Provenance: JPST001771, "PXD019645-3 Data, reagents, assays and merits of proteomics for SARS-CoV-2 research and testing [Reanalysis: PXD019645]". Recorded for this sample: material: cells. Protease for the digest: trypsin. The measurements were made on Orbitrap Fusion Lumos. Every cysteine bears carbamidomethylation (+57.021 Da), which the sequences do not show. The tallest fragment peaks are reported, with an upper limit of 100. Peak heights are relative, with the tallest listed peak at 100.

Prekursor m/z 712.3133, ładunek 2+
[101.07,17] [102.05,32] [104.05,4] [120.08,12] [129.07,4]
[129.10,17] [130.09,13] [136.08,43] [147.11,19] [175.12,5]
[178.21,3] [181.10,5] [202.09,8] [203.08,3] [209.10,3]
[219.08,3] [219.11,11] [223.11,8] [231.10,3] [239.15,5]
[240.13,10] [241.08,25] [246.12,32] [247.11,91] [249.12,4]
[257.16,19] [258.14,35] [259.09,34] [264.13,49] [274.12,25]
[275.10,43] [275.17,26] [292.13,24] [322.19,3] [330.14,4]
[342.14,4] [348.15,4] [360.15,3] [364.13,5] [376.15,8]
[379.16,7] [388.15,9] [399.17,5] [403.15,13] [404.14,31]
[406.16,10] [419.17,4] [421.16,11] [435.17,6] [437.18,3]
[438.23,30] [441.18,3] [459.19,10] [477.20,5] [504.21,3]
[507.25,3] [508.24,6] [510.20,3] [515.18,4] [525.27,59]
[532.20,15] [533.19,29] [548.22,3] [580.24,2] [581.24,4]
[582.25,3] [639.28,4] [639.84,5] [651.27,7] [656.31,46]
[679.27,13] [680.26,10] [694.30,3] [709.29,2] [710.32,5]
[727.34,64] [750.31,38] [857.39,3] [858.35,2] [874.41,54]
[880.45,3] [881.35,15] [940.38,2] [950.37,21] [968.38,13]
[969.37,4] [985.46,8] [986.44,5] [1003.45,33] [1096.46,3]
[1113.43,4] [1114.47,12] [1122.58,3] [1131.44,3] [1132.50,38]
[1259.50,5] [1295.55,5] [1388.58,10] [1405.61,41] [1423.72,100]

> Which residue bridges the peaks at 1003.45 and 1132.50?
The gap equals 129.05 and corresponds to glutamate (E), which has a residue mass of 129.04.

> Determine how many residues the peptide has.
It has 11 residues.

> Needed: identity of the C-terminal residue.
Residue: lysine (K).

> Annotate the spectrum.
147.11 y1, 275.17 y2, 438.23 y3, 525.27 y4, 656.31 y5, 727.34 y6, 874.41 y7, 1003.45 y8, 1132.50 y9, 1295.55 y10, 292.13 b2, 129.10 y1-18, 130.09 y1-17, 257.16 y2-18, 258.14 y2-17, 507.25 y4-18, 508.24 y4-17, 639.28 y5-17, 710.32 y6-17, 857.39 y7-17, 274.12 b2-18, 275.10 b2-17, 404.14 b3-17, 532.20 b4-18, 533.19 b4-17, 679.27 b5-18, 680.26 b5-17, 750.31 b6-18, 881.35 b7-18, 968.38 b8-18, 969.37 b8-17, 1131.44 b9-18, 1259.50 b10-18, 101.07 a1, 264.13 a2, 203.08 int. AM, 219.08 int. MS, 219.11 int. FA, 231.10 int. EE-28, 241.08 int. EE-18, 259.09 int. EE, 330.14 int. EFA-18, 348.15 int. EFA, 379.16 int. SYQ, 388.15 int. EEF-18, 406.16 int. EEF, 437.18 int. FAMS, 477.20 int. EEFA, 510.20 int. MSYQ, 102.05 E immonium, 104.05 M immonium, 120.08 F immonium, 136.08 Y immonium

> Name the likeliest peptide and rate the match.
QYEEFAMSYQK, 0.99

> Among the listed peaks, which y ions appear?
y1, y2, y3, y4, y5, y6, y7, y8, y9 and y10.

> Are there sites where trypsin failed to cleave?
The peptide contains none.

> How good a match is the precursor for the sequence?
Calculated m/z 712.3136 implies an error of -0.4 ppm.